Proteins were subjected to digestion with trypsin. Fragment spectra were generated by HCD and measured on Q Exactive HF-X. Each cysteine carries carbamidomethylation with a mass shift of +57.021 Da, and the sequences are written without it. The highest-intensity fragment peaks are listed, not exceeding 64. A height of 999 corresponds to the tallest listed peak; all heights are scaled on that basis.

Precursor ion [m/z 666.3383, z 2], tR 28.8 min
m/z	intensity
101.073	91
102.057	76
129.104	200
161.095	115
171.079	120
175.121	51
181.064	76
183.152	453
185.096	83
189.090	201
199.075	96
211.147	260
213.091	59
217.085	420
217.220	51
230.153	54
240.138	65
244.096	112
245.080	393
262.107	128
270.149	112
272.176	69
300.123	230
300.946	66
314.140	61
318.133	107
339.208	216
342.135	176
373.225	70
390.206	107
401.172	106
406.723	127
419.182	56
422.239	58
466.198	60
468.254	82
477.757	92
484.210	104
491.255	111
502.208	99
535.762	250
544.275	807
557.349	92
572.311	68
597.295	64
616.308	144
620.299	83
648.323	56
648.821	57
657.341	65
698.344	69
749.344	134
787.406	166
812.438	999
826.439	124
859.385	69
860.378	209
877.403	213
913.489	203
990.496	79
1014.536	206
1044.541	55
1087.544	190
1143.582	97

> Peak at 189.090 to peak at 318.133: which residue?
Gap 129.043: glutamate (E), residue mass 129.043.

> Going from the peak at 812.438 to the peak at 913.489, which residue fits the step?
Here the gap is 101.051, a match for threonine (T) with its residue mass of 101.048.

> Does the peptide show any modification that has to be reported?
No.

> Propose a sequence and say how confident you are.
TSETTPVNETPR
Probability: 99%
Next best: -

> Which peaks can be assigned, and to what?
| m/z | ion |
|---|---|
| 102.057 | immonium E |
| 161.095 | a2 |
| 171.079 | b2-H2O |
| 175.121 | y1 |
| 189.090 | b2 |
| 272.176 | y2 |
| 300.123 | b3-H2O |
| 318.133 | b3 |
| 373.225 | y3 |
| 401.172 | b4-H2O |
| 406.723 | y7++ |
| 419.182 | b4 |
| 616.308 | y5 |
| 698.344 | b7-H2O |
| 812.438 | y7 |
| 913.489 | y8 |
| 1014.536 | y9 |
| 1143.582 | y10 |

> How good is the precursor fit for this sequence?
The deviation from the calculated m/z of 666.3255 is +19.2 ppm.